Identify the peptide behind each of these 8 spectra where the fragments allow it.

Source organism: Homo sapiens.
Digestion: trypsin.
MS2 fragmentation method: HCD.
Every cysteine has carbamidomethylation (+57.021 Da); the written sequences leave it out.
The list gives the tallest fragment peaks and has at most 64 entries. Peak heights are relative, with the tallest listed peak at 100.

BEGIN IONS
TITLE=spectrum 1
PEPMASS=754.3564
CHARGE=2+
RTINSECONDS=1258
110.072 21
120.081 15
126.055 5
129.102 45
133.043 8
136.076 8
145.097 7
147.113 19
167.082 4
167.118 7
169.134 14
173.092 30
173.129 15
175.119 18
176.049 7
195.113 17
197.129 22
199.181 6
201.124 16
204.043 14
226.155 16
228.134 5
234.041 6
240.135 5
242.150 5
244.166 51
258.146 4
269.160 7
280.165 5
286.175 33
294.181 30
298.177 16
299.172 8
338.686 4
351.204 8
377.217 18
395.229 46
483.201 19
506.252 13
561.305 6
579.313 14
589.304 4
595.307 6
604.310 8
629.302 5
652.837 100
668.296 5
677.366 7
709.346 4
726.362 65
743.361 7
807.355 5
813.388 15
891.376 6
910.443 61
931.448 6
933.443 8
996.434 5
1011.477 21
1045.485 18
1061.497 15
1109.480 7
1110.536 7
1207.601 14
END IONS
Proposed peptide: [Carbamyl]-CPPVTPSPPCQPK 99%
Modified residues: carbamylation on the N-terminus; Backbone bonds with an ion: 9 of 12; Observed mass: 1506.698 Da; Order taken from the database: P3-V4, P9-Q11
Assigned peaks: 147.11 (y1 +K) | 244.17 (y2 +P) | 629.30 (y5 +PCQ) | 726.36 (y6 +P) | 813.39 (y7 +S) | 910.44 (y8 +P) | 1011.48 (y9 +T) | 506.25 (y9++) | 1207.60 (y11 +PV) | 604.31 (y11++) | 652.84 (y12++ +P) | 204.04 (b1 +[Carbamyl]-C) | 129.10 (y1-H2O) | 226.16 (y2-H2O) | 709.35 (y6-NH3) | 595.31 (y11-H2O++) | 176.05 (a1) | 280.17 (internal PVT-H2O) | 294.18 (internal PPV) | 298.18 (internal PVT) | 395.23 (internal PPVT) | 483.20 (internal PPCQ) | 579.31 (internal PPVTPS) | 133.04 (imm. C(cam))

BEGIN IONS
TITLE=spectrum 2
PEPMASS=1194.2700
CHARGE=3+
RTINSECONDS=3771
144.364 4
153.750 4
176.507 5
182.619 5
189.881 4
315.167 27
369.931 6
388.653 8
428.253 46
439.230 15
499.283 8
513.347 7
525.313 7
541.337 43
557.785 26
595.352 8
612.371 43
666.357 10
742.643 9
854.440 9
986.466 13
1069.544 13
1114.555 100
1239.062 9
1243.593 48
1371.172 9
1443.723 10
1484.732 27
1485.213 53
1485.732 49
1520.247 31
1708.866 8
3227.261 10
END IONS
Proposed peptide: NSLLIAPMPTASTAQILGN[Deamidated]NESIEPYTSNIYTR 45%; NSLLIAPMPTASTAQILGNN[Deamidated]ESIEPYTSNIYTR 35%; NSLLIAPMPTASTAQ[Deamidated]ILGNNESIEPYTSNIYTR 5%
Observed mass: 3579.788 Da
Assigned peaks (first sequence): 439.23 (y3 +YTR) | 666.36 (y5 +NI) | 854.44 (y7 +TS) | 1114.56 (y9 +PY) | 557.79 (y9++) | 1243.59 (y10 +E) | 1443.72 (y12 +SI) | 986.47 (y17++) | 1371.17 (y25++) | 1485.21 (y27++ +PM) | 315.17 (b3 +NSL) | 428.25 (b4 +L) | 541.34 (b5 +I) | 612.37 (b6 +A) | 595.35 (b6-NH3)

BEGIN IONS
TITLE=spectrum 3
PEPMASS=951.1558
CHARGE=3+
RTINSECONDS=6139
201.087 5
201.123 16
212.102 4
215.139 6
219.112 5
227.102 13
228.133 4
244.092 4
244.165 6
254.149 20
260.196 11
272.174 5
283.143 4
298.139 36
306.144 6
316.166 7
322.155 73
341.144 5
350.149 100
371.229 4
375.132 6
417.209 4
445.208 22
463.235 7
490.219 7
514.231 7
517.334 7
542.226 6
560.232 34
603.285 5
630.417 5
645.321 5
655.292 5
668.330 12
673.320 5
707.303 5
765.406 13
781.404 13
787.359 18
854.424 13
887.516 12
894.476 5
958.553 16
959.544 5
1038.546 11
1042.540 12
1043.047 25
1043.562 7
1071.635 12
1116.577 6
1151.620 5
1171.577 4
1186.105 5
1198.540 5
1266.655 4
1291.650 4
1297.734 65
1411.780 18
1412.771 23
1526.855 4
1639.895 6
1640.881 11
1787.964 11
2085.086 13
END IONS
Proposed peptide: YWISAFPAEFDLNPELAEQIKELK 99%
Modified residues: none; Backbone bonds with an ion: 12 of 23; Observed mass: 2850.446 Da; Order taken from the database: Y1-W2, S4-F6, P7-F10, D11-L12, P14-E15, E18-Q19, K21-E22, L23-K24
Assigned peaks: 260.20 (y2 +LK) | 517.33 (y4 +KE) | 630.42 (y5 +I) | 887.52 (y7 +EQ) | 958.55 (y8 +A) | 1071.64 (y9 +L) | 1297.73 (y11 +PE) | 1411.78 (y12 +N) | 1639.90 (y14 +DL) | 1042.54 (y18++) | 350.15 (b2 +YW) | 463.24 (b3 +I) | 371.23 (y3-H2O) | 1186.11 (y21-H2O++) | 603.29 (b5-H2O) | 322.16 (a2) | 201.09 (internal AE) | 201.12 (internal IS) | 212.10 (internal NP) | 219.11 (internal AF) | 227.10 (internal PE) | 228.13 (internal LN) | 298.14 (internal PAE) | 306.14 (internal SAF) | 316.17 (internal AFP) | 341.14 (internal NPE) | 445.21 (internal FPAE) | 560.23 (internal PAEFD) | 673.32 (internal PAEFDL) | 1043.05 (y18++ iso1) | 1412.77 (y12 iso1)

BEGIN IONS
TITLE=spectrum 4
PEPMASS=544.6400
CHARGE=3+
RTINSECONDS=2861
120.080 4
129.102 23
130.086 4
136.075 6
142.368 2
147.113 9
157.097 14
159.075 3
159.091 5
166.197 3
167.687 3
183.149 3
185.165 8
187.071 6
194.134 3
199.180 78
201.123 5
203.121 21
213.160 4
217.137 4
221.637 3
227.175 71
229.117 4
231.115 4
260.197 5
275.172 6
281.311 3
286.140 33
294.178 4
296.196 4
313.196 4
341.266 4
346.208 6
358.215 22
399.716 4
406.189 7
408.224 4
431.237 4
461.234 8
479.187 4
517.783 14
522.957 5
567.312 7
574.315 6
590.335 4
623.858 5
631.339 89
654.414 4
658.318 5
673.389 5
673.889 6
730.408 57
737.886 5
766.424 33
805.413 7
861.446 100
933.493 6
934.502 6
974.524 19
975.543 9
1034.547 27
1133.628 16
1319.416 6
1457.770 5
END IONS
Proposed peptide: KQMRILMVGLDAAGK as its M+1 isotope 45%; KEMRILMVGLDAAGK 40%; KQ[Deamidated]MRILMVGLDAAGK 5%
Observed mass: 1630.898 Da (M+1 peak)
Assigned peaks (first sequence): 147.11 (y1 +K) | 275.17 (y3 +AG) | 346.21 (y4 +A) | 461.23 (y5 +D) | 574.32 (y6 +L) | 631.34 (y7 +G) | 730.41 (y8 +V) | 861.45 (y9 +M) | 974.52 (y10 +L) | 129.10 (y1-H2O) | 130.09 (y1-NH3) | 120.08 (b2-H2O++) | 286.14 (internal GLD) | 358.22 (internal ILM)

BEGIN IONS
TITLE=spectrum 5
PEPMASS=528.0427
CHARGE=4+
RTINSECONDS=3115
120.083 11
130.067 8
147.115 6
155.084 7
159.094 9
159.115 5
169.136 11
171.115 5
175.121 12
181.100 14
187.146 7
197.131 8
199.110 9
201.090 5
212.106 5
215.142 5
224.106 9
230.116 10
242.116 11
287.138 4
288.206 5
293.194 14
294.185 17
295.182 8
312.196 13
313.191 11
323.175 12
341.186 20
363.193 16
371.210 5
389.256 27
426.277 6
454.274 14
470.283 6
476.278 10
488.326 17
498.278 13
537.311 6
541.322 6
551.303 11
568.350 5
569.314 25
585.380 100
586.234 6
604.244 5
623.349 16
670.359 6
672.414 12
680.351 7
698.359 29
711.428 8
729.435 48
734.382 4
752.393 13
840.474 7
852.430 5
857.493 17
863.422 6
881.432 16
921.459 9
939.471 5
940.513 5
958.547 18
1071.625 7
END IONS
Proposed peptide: PTLWAEPGSVITQGSPVTLR 99%
Modified residues: none; Backbone bonds with an ion: 17 of 19; Observed mass: 2108.142 Da; Order taken from the database: P1-T2, P7-G8
Assigned peaks: 175.12 (y1 +R) | 288.21 (y2 +L) | 389.26 (y3 +T) | 488.33 (y4 +V) | 585.38 (y5 +P) | 293.19 (y5++) | 672.41 (y6 +S) | 729.44 (y7 +G) | 857.49 (y8 +Q) | 958.55 (y9 +T) | 1071.63 (y10 +I) | 199.11 (b2 +PT) | 312.20 (b3 +L) | 498.28 (b4 +W) | 569.31 (b5 +A) | 698.36 (b6 +E) | 852.43 (b8 +PG) | 939.47 (b9 +S) | 568.35 (y5-NH3) | 711.43 (y7-H2O) | 840.47 (y8-NH3) | 181.10 (b2-H2O) | 294.19 (b3-H2O) | 551.30 (b5-H2O) | 680.35 (b6-H2O) | 921.46 (b9-H2O) | 171.12 (a2) | 470.28 (a4) | 541.32 (a5) | 155.08 (internal PG) | 169.14 (internal PV-CO) | 187.15 (internal TL-CO) | 197.13 (internal PV) | 201.09 (internal AE) | 212.11 (internal TQ-H2O) | 215.14 (internal TL) | 224.11 (internal PGS-H2O) | 230.12 (internal TQ) | 242.12 (internal PGS) | 287.14 (internal TQG) | 341.19 (internal PGSV) | 371.21 (internal LWA) | 454.27 (internal PGSVI) | 159.09 (imm. W)

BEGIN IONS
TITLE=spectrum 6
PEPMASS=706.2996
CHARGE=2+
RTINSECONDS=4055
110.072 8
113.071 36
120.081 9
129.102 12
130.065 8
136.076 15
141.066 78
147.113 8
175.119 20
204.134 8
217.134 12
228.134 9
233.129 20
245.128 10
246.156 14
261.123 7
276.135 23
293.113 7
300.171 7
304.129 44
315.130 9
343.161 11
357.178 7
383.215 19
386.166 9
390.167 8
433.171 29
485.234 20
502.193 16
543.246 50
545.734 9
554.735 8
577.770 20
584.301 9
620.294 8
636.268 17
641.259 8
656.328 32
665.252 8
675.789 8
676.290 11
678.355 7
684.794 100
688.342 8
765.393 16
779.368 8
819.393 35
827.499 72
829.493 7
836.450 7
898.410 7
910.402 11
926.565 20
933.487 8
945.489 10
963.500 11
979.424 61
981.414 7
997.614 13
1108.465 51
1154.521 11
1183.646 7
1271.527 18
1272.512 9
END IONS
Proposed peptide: [Carbamyl]-PYECYICHAR 99%
Modified residues: carbamylation on the N-terminus; Backbone bonds with an ion: 9 of 9; Observed mass: 1410.585 Da; Order taken from the database: none
Assigned peaks: 175.12 (y1 +R) | 246.16 (y2 +A) | 383.22 (y3 +H) | 543.25 (y4 +C) | 656.33 (y5 +I) | 819.39 (y6 +Y) | 979.42 (y7 +C) | 1108.47 (y8 +E) | 554.74 (y8++) | 1271.53 (y9 +Y) | 636.27 (y9++) | 141.07 (b1 +[Carbamyl]-P) | 304.13 (b2 +Y) | 433.17 (b3 +E) | 545.73 (y8-H2O++) | 113.07 (a1) | 276.14 (a2) | 293.11 (internal YE) | 110.07 (imm. H) | 136.08 (imm. Y)

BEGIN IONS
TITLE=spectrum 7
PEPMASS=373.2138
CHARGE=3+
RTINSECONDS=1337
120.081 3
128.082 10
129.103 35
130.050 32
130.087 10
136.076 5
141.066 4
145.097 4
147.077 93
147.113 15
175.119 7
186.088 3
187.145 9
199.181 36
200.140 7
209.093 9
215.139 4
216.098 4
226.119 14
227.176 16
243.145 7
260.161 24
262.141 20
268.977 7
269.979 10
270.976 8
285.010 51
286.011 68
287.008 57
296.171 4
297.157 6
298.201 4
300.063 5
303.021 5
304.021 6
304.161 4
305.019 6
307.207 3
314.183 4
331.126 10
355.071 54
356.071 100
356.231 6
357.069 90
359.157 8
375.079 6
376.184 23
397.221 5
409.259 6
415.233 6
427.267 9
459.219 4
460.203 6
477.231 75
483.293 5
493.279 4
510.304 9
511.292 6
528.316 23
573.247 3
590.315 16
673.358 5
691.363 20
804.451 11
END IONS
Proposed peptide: ANKITITNDK 99%
Modified residues: none; Backbone bonds with an ion: 8 of 9; Observed mass: 1116.620 Da; Order taken from the database: A1-N2
Assigned peaks: 147.11 (y1 +K) | 262.14 (y2 +D) | 376.18 (y3 +N) | 477.23 (y4 +T) | 590.32 (y5 +I) | 691.36 (y6 +T) | 804.45 (y7 +I) | 186.09 (b2 +AN) | 314.18 (b3 +K) | 427.27 (b4 +I) | 528.32 (b5 +T) | 129.10 (y1-H2O) | 130.09 (y1-NH3) | 359.16 (y3-NH3) | 459.22 (y4-H2O) | 460.20 (y4-NH3) | 673.36 (y6-H2O) | 296.17 (b3-H2O) | 297.16 (b3-NH3) | 409.26 (b4-H2O) | 510.30 (b5-H2O) | 511.29 (b5-NH3) | 331.13 (internal TND) | 356.23 (internal NKI)

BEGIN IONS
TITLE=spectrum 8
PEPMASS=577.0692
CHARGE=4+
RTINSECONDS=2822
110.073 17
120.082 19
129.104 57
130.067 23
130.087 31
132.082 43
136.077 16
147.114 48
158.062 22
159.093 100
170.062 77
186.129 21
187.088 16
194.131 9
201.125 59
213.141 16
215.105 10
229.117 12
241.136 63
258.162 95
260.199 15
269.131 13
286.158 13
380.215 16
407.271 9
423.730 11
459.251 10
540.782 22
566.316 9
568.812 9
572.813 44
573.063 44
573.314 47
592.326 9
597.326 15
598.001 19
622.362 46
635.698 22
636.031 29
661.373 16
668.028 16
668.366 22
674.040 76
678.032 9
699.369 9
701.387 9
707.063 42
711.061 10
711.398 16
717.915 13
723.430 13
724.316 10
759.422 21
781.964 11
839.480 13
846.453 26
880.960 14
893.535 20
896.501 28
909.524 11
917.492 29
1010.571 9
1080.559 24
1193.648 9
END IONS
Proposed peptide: WVDINDKLKLYASHSQFIK 99%
Modified residues: none; Backbone bonds with an ion: 17 of 18; Observed mass: 2304.248 Da; Order taken from the database: S15-Q16
Assigned peaks: 147.11 (y1 +K) | 260.20 (y2 +I) | 407.27 (y3 +F) | 622.36 (y5 +SQ) | 759.42 (y6 +H) | 380.22 (y6++) | 846.45 (y7 +S) | 423.73 (y7++) | 917.49 (y8 +A) | 459.25 (y8++) | 1080.56 (y9 +Y) | 540.78 (y9++) | 1193.65 (y10 +L) | 597.33 (y10++) | 661.37 (y11++ +K) | 717.92 (y12++ +L) | 781.96 (y13++ +K) | 839.48 (y14++ +D) | 896.50 (y15++ +N) | 598.00 (y15+++) | 635.70 (y16+++ +I) | 674.04 (y17+++ +D) | 707.06 (y18+++ +V) | 286.16 (b2 +WV) | 129.10 (y1-H2O) | 130.09 (y1-NH3) | 258.16 (a2) | 572.81 (precursor-NH3++++) | 215.11 (internal VD) | 110.07 (imm. H) | 120.08 (imm. F) | 136.08 (imm. Y) | 159.09 (imm. W) | 573.06 (precursor-NH3++++ iso1) | 573.31 (precursor-NH3++++ iso2) | 636.03 (y16+++ iso1)